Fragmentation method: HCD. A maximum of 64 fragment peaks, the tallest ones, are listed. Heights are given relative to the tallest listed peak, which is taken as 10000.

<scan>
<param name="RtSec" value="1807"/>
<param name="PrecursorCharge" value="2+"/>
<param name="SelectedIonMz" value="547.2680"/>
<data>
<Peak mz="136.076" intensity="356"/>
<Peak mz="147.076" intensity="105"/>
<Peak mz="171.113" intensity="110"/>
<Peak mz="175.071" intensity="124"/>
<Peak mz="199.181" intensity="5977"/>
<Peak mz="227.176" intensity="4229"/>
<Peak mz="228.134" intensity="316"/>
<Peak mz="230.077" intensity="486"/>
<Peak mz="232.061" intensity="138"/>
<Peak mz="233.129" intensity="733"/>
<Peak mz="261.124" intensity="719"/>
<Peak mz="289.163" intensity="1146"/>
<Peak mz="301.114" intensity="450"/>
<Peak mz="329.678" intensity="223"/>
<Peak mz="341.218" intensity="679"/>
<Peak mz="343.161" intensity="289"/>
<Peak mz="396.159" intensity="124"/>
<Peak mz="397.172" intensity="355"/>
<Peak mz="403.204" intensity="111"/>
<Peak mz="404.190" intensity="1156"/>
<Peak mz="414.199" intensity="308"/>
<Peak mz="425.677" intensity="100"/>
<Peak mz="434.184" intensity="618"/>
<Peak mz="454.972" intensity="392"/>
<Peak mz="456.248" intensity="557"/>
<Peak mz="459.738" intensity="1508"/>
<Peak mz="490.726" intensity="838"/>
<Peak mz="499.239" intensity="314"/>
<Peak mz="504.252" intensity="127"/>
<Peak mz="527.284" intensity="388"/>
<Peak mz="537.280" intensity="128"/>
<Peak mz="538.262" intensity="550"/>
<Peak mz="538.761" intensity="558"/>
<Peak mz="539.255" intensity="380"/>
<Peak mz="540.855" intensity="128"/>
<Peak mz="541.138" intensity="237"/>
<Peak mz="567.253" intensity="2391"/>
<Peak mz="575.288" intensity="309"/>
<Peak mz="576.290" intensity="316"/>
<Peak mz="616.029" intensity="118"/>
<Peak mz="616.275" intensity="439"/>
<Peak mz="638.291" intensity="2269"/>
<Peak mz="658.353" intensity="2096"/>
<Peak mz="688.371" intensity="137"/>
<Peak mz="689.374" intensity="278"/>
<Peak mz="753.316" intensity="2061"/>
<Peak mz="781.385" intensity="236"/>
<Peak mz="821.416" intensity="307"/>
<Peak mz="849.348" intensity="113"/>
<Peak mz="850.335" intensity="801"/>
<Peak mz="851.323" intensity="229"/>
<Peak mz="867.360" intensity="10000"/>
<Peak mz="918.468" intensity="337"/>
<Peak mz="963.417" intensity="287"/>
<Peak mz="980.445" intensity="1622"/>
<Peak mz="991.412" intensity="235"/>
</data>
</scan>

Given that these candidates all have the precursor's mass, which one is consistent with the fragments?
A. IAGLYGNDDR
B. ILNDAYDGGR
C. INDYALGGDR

(B)

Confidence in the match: very strong
Peaks accounted for: imm(Y) 136.076, a2 199.181, b2 227.176, int(LN) 228.134, int(ND) 230.077, y3 289.163, int(NDA) 301.114, b3 341.218, int(LND) 343.161, y4 404.190, int(LNDA) 414.199, y8²⁺ 434.184, b4 456.248, y9²⁺ 490.726, b5 527.284, p-H2O²⁺ 538.262, p-H2O²⁺+i 538.761, y5 567.253, y6 638.291, y7 753.316, y8-H2O 849.348, y8-NH3 850.335, y8 867.360, y9-NH3 963.417, y9 980.445